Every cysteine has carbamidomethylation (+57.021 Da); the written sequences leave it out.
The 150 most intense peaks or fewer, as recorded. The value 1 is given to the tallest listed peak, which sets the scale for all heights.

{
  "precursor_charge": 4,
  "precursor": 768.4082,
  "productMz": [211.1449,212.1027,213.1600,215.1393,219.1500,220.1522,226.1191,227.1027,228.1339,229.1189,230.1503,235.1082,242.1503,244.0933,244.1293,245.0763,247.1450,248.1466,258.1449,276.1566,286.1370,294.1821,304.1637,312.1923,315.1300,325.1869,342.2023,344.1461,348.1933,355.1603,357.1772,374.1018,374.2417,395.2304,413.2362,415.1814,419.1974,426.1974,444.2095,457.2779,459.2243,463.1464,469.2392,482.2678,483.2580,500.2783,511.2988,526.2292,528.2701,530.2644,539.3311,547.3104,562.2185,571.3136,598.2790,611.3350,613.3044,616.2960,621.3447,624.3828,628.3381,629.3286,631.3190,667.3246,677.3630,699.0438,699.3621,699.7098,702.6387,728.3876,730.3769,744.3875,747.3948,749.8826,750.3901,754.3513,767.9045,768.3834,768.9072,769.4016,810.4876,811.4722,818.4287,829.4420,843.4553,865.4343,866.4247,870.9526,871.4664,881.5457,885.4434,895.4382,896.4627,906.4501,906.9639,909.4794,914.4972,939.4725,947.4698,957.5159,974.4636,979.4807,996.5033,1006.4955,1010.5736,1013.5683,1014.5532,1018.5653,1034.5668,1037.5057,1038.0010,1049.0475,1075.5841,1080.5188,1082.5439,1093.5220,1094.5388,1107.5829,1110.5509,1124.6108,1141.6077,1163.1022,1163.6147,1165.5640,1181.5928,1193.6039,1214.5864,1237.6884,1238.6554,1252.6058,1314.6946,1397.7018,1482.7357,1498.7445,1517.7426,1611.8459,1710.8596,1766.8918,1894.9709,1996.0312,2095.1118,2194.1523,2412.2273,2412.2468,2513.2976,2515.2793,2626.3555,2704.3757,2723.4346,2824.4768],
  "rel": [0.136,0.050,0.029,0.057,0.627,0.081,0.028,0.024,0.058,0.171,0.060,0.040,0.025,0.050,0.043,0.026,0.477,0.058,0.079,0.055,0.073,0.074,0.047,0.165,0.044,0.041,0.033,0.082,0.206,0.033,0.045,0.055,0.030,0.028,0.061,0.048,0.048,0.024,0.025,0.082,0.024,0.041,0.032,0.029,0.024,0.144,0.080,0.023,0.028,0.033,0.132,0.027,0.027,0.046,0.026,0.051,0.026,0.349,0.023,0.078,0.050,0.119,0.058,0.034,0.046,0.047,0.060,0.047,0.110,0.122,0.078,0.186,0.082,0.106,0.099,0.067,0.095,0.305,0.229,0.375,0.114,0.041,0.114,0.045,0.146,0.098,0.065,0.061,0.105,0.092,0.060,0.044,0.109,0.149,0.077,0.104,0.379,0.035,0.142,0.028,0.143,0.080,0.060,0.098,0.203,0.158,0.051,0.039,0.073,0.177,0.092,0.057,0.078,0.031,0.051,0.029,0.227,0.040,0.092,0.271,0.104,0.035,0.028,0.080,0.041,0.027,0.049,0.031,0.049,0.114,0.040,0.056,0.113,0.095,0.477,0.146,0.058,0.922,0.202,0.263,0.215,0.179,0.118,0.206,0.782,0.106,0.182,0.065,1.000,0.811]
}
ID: FVTPLTSMVVTKPQGDEVQVAVKPNEEK, 0.99
Mods: none
Formula: C136H224N34O44S
Monoisotopic mass: 3069.6056 Da
Intensity explained: 55%
Bonds covered: 18 of 27
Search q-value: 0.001
Protein: Inter-alpha-trypsin inhibitor heavy chain H3b isoform X1 (itih3b.1, A0AC58GR26)
Organism: Danio rerio
Neutral mass: 3069.604 Da
Matched peaks: y25 = 2723.4346 | y16 = 1766.8918 | y26 = 2824.4768 | y23 = 2513.2976 | a2 = 219.1500 | b2 = 247.1450 | y8 = 914.4972 | y5 = 616.2960 | y10-17 = 1124.6108 | y18 = 1996.0312 | y19 = 2095.1118 | b3 = 348.1933 | y22 = 2412.2468 | y17 = 1894.9709 | y6 = 744.3875 | y24 = 2626.3555 | y20 = 2194.1523 | internal EV = 229.1189 | internal TPL = 312.1923 | y9 = 1013.5683 | y7 = 843.4553 | internal PL = 211.1449 | b7-18 = 728.3876 | internal PLTSMV = 629.3286 | y10 = 1141.6077 | internal DEV = 344.1461 | a2 isotope = 220.1522 | y2-18 = 258.1449 | b10 = 1075.5841 | b17-18^2 = 906.9639 | internal TPL-18 = 294.1821 | internal TK = 230.1503 | internal VQ = 228.1339 | b2 isotope = 248.1466 | internal LT = 215.1393 | y2 = 276.1566 | internal NE = 244.0933 | internal PN = 212.1027 | internal TSMV = 419.1974 | y19^3 = 699.0438 | y10^2 = 571.3136 | internal EVQ = 357.1772 | y21^2 = 1163.1022 | y17-17^2 = 939.4725 | internal PLTSM = 530.2644 | internal KPNE = 469.2392 | internal PQ = 226.1191 | y5-18 = 598.2790 | internal DE = 245.0763

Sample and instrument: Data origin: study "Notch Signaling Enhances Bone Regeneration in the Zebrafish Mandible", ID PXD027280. Sampled organism(s): Danio rerio. Peptides were generated by digestion with trypsin. Mass spectrometer used: Q Exactive HF. The software merged each recognised isotope cluster into one peak at charge 1.